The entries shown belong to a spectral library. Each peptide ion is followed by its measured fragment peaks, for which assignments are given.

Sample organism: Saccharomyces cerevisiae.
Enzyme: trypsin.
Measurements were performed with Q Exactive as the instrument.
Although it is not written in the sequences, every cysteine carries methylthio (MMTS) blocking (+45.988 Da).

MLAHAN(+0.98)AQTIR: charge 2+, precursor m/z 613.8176
{86.097, 100.0}(imm(L/I)) {87.056, 5.1}
{104.053, 5.0}(imm(M)) {110.071, 48.8}(imm(H))
{129.102, 27.3} {136.076, 44.0}
{147.113, 4.5} {171.112, 4.0}
{173.092, 5.4} {175.119, 31.7}(y1)
{181.108, 14.9} {183.112, 8.4}
{187.071, 4.5} {198.087, 4.5}
{201.123, 21.7} {207.112, 47.3}
{209.103, 33.3} {211.106, 13.9}
{216.097, 7.4} {217.136, 43.1}(a2)
{228.134, 32.1} {235.107, 32.0}
{242.149, 7.3} {245.131, 21.8}(b2)
{280.138, 6.6}(int AHA) {311.170, 17.3}
{322.187, 62.0}(int LAH) {329.182, 13.0}
{355.159, 5.0} {358.059, 4.3}
{370.693, 5.2} {389.189, 16.5}
{425.231, 15.1}(a4) {453.226, 5.6}(b4)
{456.238, 29.6}(y8^2) {491.755, 17.9}(y9^2)
{517.308, 4.4}(y4) {557.313, 21.7}
{558.310, 4.5} {588.344, 45.5}(y5)
{596.304, 18.8} {643.309, 5.7}
{648.310, 4.5} {652.300, 6.0}
{659.329, 4.7} {670.407, 5.0}
{690.285, 16.4} {703.372, 48.1}(y6)
{735.340, 19.6} {739.335, 22.8}
{774.409, 81.0}(y7) {826.367, 62.9}
{876.344, 18.4} {897.402, 31.5}
{911.460, 19.9}(y8) {921.401, 16.7}
{947.383, 15.3} {982.497, 23.3}(y9)
{992.434, 17.2} {998.452, 50.4}
{1112.488, 5.0} {1113.488, 5.3}
Conf.: almost certain, 99%